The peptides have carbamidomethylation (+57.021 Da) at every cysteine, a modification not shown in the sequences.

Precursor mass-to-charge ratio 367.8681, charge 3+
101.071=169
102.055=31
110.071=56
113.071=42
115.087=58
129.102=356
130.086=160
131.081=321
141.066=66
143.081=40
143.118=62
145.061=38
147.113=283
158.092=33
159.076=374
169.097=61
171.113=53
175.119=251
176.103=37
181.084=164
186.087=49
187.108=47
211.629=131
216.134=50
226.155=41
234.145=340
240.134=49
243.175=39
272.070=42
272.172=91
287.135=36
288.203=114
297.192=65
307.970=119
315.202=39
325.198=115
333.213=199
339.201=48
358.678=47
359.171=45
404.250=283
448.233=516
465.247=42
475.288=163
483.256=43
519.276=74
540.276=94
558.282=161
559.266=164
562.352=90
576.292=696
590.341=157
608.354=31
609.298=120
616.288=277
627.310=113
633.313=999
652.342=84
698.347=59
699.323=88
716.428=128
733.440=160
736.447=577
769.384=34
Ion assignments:
147.11: y1
234.15: y2
333.21: y3
404.25: y4
475.29: y5
226.16: b2
297.19: b3
483.26: b5
540.28: b6
627.31: b7
698.35: b8
769.38: b9
129.10: y1-18
130.09: y1-17
216.13: y2-18
315.20: y3-18
358.68: y8-18^2
359.17: y8-17^2
176.10: b4-17^2
465.25: b5-18
609.30: b7-18
240.13: internal-PAA
287.14: internal-GSAA
Peptide: KPAAN[+0.9840]GSAAVSK
Confidence in the match: very high, 98%
Theoretical neutral mass: 1100.5826 Da
Precursor error: -0.1 ppm
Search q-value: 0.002
Measured neutral mass: 1100.582 Da
Order not fixed by the main ion series: K1-P2, A4-N5

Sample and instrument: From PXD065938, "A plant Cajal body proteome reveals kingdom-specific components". Sample origin: Nicotiana benthamiana. Recorded for this sample: material: leaf nuclear fractions and isolated Cajal bodies; extract: fluorescence-activated sorted nuclei and particles, crosslink reversed; method: label-free, Orbitrap Exploris 480, top20 HCD; pooled peak list. Proteolytic enzyme: trypsin. These are deconvoluted peaks, so an ion of higher charge, the precursor included, can appear at its 1+ m/z.